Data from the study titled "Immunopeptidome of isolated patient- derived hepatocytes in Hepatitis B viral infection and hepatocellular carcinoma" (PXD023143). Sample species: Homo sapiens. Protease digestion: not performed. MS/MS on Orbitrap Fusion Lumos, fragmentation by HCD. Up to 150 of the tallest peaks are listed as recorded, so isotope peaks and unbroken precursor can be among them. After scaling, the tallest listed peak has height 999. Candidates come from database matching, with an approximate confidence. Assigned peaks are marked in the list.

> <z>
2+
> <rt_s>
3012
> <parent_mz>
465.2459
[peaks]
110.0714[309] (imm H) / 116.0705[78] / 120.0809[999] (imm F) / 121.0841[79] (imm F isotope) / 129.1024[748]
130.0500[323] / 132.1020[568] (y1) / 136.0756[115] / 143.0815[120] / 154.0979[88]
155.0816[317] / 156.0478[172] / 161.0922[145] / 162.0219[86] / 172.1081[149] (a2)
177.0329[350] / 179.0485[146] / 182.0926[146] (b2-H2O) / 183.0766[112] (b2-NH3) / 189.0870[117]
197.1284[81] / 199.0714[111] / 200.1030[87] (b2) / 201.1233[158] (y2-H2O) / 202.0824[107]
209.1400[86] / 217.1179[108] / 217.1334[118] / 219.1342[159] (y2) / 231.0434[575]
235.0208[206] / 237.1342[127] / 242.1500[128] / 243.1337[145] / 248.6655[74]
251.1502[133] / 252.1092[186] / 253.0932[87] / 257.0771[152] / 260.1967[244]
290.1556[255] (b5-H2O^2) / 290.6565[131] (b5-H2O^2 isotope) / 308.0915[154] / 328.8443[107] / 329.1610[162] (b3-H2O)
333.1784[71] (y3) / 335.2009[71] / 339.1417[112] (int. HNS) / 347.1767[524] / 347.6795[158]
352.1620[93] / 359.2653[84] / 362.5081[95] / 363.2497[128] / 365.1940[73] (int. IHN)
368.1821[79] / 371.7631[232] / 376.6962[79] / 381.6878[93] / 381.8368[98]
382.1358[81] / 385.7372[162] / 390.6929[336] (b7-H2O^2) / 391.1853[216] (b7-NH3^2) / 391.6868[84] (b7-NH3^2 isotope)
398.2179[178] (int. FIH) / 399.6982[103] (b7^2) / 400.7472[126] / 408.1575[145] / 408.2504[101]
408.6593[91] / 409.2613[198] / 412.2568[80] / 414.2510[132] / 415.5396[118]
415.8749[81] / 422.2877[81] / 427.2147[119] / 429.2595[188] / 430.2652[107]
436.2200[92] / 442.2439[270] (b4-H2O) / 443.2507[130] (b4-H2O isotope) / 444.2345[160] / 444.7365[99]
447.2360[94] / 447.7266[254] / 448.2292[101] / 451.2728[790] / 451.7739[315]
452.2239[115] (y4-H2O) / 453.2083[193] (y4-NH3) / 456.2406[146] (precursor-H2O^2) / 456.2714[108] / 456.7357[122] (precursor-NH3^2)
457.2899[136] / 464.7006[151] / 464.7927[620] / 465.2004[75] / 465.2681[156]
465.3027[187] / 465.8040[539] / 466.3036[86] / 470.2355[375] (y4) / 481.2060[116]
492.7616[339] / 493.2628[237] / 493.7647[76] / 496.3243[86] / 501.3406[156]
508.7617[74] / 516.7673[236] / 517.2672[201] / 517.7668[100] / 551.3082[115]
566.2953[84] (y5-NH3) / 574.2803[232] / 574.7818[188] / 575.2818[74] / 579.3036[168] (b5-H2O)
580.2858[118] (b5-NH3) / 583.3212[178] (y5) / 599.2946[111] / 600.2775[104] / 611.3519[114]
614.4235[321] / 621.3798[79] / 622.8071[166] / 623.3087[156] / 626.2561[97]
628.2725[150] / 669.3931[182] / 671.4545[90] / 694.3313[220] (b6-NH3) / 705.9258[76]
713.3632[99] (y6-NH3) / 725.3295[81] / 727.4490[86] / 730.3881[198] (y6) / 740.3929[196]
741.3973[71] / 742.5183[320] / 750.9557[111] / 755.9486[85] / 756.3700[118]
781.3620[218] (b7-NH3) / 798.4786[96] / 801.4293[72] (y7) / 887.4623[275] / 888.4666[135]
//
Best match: QAFIHNSL, 99%
Modifications: none
Formula: C42H64N12O12
Theoretical neutral mass: 928.4767 Da
Mass error: +0.6 ppm
Cleavages seen: 7 of 7
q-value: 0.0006
Measured neutral mass: 928.477 Da
Residues the ladder does not order: none